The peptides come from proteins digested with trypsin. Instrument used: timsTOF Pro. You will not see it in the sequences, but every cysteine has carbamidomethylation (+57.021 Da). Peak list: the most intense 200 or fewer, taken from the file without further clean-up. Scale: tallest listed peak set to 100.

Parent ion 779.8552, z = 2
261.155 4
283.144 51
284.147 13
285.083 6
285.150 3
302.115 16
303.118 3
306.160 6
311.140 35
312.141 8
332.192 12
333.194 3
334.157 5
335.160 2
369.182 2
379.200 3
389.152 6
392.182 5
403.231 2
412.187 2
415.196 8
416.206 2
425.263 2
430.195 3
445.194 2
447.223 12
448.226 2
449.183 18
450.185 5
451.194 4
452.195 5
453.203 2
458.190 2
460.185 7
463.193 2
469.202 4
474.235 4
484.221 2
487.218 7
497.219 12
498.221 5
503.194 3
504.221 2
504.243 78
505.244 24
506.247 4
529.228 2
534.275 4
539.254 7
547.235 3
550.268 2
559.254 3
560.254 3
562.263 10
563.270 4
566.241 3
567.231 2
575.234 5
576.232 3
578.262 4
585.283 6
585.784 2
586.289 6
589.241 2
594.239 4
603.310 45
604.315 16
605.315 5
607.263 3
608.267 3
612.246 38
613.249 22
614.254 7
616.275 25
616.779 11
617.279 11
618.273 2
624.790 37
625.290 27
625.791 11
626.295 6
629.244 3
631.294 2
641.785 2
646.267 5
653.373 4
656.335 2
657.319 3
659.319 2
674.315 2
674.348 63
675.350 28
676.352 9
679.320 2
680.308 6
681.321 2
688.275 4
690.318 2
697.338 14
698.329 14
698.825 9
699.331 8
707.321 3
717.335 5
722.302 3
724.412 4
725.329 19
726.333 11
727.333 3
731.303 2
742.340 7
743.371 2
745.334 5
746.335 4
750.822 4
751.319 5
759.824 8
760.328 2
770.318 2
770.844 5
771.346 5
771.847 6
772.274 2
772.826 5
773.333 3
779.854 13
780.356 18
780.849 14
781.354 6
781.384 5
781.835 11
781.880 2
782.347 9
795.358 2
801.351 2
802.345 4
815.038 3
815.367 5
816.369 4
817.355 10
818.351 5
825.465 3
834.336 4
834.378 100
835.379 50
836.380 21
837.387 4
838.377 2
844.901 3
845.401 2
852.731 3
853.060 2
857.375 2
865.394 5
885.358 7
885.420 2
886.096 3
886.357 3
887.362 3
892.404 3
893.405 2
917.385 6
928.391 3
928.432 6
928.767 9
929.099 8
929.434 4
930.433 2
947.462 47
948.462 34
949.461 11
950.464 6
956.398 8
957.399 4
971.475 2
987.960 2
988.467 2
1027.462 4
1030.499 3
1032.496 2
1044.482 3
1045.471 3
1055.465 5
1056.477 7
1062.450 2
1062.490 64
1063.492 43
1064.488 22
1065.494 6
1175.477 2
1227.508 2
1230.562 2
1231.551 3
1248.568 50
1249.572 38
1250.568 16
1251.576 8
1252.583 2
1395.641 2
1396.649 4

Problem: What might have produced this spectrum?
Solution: YFWDLCAVGDANK
Assignment confidence: 99%
Lower-ranked matches: none

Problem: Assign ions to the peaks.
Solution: y2 261.16; a2 283.14; a2 iso1 284.15; a2 iso2 285.15; internal-WD 302.12; internal-WD iso1 303.12; internal-FW-28 306.16; b2 311.14; b2 iso1 312.14; y3 332.19; y3 iso1 333.19; internal-FW 334.16; internal-FW iso1 335.16; internal-DLC 389.15; internal-WDL 415.20; y4-17 430.20; y4 447.22; y4 iso1 448.23; internal-FWD 449.18; internal-FWD iso1 450.19; internal-DLCA 460.19; y9^2+ 474.24; y5-17 487.22; b3 497.22; b3 iso1 498.22; y5 504.24; y5 iso1 505.24; y5 iso2 506.25; internal-FWDL 562.26; internal-FWDL iso1 563.27; y6-17 586.29; b4-18 594.24; y6 603.31; y6 iso1 604.32; y6 iso2 605.32; b4 612.25; b4 iso1 613.25; b4 iso2 614.25; y11-17^2+ 616.28; y11-17^2+ iso1 616.78; y11-17^2+ iso2 617.28; y11^2+ 624.79; y11^2+ iso1 625.29; y11^2+ iso2 625.79; y11^2+ iso3 626.30; y7-18 656.34; y7-17 657.32; y7 674.35; y7 iso1 675.35; y7 iso2 676.35; a5 697.34; y12^2+ 698.33; y12^2+ iso1 698.83; y12^2+ iso2 699.33; b5-18 707.32; b5 725.33; b5 iso1 726.33; b5 iso2 727.33; parent-18^2+ 770.84; parent-18^2+ iso1 771.35; parent-18^2+ iso2 771.85; parent^2+ 779.85; parent^2+ iso1 780.36; y8-17 817.36; y8-17 iso1 818.35; y8 834.38; y8 iso1 835.38; y8 iso2 836.38; y8 iso3 837.39; b6 885.36; b6 iso1 886.36; b6 iso2 887.36; y9 947.46; y9 iso1 948.46; y9 iso2 949.46; y9 iso3 950.46; b7 956.40; b7 iso1 957.40; y10-18 1044.48; y10-17 1045.47; b8 1055.47; y10 1062.49; y10 iso1 1063.49; y10 iso2 1064.49; y10 iso3 1065.49; b10 1227.51; y11-18 1230.56; y11-17 1231.55; y11 1248.57; y11 iso1 1249.57; y11 iso2 1250.57; y11 iso3 1251.58; y12 1395.64

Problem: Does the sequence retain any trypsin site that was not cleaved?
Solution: No site was missed.

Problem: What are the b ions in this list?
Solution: b2, b3, b4, b5, b6, b7, b8 and b10.